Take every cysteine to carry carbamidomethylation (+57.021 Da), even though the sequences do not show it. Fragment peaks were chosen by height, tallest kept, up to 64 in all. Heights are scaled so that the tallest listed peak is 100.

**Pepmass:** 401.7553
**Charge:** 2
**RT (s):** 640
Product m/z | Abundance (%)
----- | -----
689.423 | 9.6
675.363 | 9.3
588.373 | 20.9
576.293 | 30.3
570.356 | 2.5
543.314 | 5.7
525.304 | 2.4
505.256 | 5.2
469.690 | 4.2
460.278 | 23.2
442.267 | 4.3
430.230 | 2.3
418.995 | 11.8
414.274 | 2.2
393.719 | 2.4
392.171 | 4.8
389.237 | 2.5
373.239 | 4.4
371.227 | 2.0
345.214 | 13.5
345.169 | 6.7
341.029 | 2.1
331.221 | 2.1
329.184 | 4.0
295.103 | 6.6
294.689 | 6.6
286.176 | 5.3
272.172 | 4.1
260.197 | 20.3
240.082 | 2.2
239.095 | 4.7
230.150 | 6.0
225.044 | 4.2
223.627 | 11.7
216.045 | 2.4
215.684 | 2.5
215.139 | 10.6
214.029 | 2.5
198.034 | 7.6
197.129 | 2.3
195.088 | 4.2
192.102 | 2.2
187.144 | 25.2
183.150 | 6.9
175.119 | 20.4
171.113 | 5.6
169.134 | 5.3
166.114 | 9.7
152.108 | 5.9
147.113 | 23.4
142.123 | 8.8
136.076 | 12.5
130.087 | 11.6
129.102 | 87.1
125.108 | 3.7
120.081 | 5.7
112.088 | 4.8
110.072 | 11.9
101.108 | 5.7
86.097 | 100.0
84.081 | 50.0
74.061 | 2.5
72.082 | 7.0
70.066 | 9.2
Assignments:
immonium T: 74.061
immonium K-NH3: 84.081
immonium L/I: 86.097
immonium K: 101.108
y1-H2O: 129.102
y1-NH3: 130.087
y1: 147.113
a2: 187.144
b2-H2O: 197.129
b2: 215.139
internal-TK: 230.150
y2: 260.197
y5-NH3(2+): 286.176
y5(2+): 294.689
internal-KAE: 329.184
y6(2+): 345.214
y3-H2O: 371.227
y3: 389.237
b4: 414.274
internal-TKAE: 430.230
y4-H2O: 442.267
y4: 460.278
b5-H2O: 525.304
b5: 543.314
y5-H2O: 570.356
y5: 588.373
y6: 689.423
Top hit: LTKAELK
Posterior probability: 99%
Not ruled out: nothing close
Mods: none
Precursor error: +0.1 ppm
Matched intensity: 64%
Protein match: Pyruvate dehydrogenase E1 component (aceE, Q0RFQ0)
Protein's organism: Frankia alni

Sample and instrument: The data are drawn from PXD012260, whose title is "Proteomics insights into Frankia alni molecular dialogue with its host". Sample from Frankia alni ACN14a. Proteomic profiling of the nitrogen-fixing actinobacterium Frankia alni ACN14a to define proteins involved in its molecular dialogue with its actinorhizal plant host. Experimental condition: strain: ACN14a. The proteins underwent trypsin digestion. Analysis was carried out on Q Exactive.